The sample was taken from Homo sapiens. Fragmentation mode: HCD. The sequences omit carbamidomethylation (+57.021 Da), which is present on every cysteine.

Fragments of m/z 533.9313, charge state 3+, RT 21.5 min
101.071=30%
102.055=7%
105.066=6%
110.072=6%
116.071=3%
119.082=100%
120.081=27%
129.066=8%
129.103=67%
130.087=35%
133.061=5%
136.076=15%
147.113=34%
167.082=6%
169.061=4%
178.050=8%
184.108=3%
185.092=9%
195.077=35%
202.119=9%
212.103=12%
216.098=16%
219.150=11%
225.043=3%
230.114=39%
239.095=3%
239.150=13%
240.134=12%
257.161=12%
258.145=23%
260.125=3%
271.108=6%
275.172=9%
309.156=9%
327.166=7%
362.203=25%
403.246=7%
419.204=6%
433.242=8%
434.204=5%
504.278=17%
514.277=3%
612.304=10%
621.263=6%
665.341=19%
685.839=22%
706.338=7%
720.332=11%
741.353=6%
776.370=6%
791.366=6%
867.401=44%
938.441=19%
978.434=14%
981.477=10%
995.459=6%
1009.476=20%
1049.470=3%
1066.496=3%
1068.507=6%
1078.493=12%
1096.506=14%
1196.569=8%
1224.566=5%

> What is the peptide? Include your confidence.
#1 TQFVRFDSDAASQK (very high, 99%)

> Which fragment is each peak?
mz,ion
147.113,y1
275.172,y2
362.203,y3
433.242,y4
504.278,y5
706.338,y7
612.304,y11²⁺
685.839,y12²⁺
230.114,b2
981.477,b8
1096.506,b9
129.103,y1-H2O
130.087,y1-NH3
257.161,y2-H2O
258.145,y2-NH3
741.353,y13-NH3²⁺
212.103,b2-H2O
1078.493,b9-H2O
202.119,a2
1068.507,a9
403.246,internal FVR
419.204,internal RFD
101.071,imm. Q
120.081,imm. F

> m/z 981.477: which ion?
m/z 981.477 is b8: the first 8 residues (TQFVRFDS), charge 1+.

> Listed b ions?
b2, b8 and b9.

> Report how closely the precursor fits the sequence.
Theoretical m/z 533.9302; mass error +2.0 ppm.

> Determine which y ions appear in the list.
y1, y2, y3, y4, y5, y7, y11 and y12.